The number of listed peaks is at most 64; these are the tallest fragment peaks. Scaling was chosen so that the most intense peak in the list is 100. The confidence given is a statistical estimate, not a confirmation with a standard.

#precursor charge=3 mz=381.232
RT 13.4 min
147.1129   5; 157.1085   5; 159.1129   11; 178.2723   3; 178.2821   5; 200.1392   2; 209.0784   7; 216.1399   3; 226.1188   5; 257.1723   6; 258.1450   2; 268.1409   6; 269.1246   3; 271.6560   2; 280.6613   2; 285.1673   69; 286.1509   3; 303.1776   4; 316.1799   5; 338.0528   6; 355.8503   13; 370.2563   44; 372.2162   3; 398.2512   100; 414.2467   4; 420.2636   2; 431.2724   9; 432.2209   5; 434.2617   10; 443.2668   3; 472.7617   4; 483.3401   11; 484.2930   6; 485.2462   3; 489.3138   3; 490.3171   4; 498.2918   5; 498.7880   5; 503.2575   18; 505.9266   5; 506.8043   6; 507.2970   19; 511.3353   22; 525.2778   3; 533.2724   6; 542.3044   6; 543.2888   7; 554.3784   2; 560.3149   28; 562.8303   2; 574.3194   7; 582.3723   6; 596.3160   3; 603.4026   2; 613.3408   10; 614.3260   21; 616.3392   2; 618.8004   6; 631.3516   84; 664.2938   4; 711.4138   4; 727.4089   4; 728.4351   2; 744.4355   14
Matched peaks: y1 at 147.11, y3 at 431.27, y3 2+ at 216.14, y4 at 560.31, y4 2+ at 280.66, y5 at 631.35, y5 2+ at 316.18, y6 at 744.44, b2 at 285.17, b3 at 398.25, b4 at 511.34, b5 at 582.37, b6 at 711.41, b7 2+ at 434.26, b8 2+ at 498.29, y2-NH3 at 258.15, y3-NH3 at 414.25, y4-H2O at 542.30, y4-NH3 at 543.29, y4-H2O 2+ at 271.66, y5-H2O at 613.34, y5-NH3 at 614.33, y6-NH3 at 727.41, y8-H2O 2+ at 484.29, b2-NH3 at 268.14, a2 at 257.17, a3 at 370.26, a4 at 483.34, a5 at 554.38, internal ER at 286.15, internal AERQ at 485.25
Candidate sequences:
* RQLLAERQK (99%)
Mods: none; Chemical formula: C48H88N18O14; Explained intensity: 74%; Backbone bonds with an ion: 7 of 8; Observed mass: 1140.674 Da; Stretches of unproven order: R1-Q2

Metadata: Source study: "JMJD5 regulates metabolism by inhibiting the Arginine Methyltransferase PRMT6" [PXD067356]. Species listed for the study: Homo sapiens and Mus musculus. Sample details: genotype: JMJD5 wild type. The peptides result from digestion with trypsin. Tandem mass spectra were obtained on Orbitrap Fusion Lumos by means of HCD fragmentation.